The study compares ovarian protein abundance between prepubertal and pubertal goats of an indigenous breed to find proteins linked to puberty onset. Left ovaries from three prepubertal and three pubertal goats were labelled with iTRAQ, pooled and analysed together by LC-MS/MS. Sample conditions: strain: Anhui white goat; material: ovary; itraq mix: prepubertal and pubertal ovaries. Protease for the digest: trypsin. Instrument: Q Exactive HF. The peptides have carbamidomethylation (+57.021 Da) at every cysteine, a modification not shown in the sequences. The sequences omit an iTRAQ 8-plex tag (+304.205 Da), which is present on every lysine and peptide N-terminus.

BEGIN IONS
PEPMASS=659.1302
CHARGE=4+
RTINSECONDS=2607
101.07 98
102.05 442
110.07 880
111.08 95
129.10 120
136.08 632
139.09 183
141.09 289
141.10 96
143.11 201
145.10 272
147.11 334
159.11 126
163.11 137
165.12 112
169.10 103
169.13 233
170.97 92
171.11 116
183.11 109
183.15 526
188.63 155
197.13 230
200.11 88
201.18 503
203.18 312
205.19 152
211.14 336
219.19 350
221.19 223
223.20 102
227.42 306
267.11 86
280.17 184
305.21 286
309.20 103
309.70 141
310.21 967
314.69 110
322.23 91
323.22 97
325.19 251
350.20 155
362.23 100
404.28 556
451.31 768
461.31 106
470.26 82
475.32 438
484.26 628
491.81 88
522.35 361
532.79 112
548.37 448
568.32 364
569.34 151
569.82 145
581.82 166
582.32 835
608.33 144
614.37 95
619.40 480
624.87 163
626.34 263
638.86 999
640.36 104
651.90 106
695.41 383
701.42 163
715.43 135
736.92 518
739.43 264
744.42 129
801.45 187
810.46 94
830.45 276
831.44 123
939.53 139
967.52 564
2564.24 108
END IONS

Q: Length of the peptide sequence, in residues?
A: It has 19 residues.

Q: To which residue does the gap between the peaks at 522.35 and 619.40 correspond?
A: They sit 97.05 apart, and that matches proline (P) (residue mass 97.05).

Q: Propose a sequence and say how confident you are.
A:
- VAPEEHPVLLTEAPLNPKA (99%)

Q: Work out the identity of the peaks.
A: immonium E = 102.05 | immonium H = 110.07 | immonium H M+1 = 111.08 | tag ion = 305.21 | y3++ = 310.21 | int PLN = 325.19 | b1+ = 404.28 | b2+ = 475.32 | b6++ = 484.26 | y2+ = 522.35 | b7++ = 532.79 | b8++ = 582.32 | y3+ = 619.40 | b9++ = 638.86 | b10++ = 695.41 | b4+ = 701.42 | b11-H2O++ = 736.92 | b12-H2O++ = 801.45 | b12++ = 810.46 | b5+ = 830.45 | b6+ = 967.52